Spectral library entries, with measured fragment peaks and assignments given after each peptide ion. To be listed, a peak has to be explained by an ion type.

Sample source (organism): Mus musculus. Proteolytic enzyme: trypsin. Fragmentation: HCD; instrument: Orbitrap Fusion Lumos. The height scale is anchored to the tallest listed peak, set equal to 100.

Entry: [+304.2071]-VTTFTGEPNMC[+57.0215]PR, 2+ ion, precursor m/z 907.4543
212.103 13 int. PN
255.145 17 y2-NH3
272.172 17 y2
305.215 31 cleaved tag
376.288 42 a1
404.282 56 b1
415.176 12 y3-NH3
432.202 9 y3
503.176 12 int. PNMC[+57.0215]
505.330 14 b2
588.367 7 b3-H2O
606.380 19 b3
660.258 9 y5-NH3
757.311 14 y6-NH3
774.339 100 y6
854.495 9 b5
960.403 21 y8
1012.560 7 a7
1040.558 38 b7
1061.444 23 y9
1208.522 13 y10
1309.567 15 y11
1410.609 46 y12
Conf.: confident, 99%

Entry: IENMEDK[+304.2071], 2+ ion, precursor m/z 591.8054
102.055 5 immonium E
104.053 7 immonium M
215.139 44 a2
218.096 21 int. NM-CO
226.083 10 int. EN-H2O
233.096 3 int. ME-CO
243.134 52 b2
244.093 17 int. EN
246.091 14 int. NM
261.091 6 int. ME
305.215 11 cleaved tag
357.124 6 int. ENM-H2O
357.177 49 b3
375.134 11 int. ENM
451.321 64 y1
548.338 4 y2-H2O
566.348 100 y2
677.380 24 y3-H2O
695.391 91 y3
808.423 3 y4-H2O
826.432 28 y4
923.449 8 y5-NH3
940.475 22 y5
1051.509 3 y6-H2O
1052.492 4 y6-NH3
1069.517 4 y6
Conf.: confident, 99%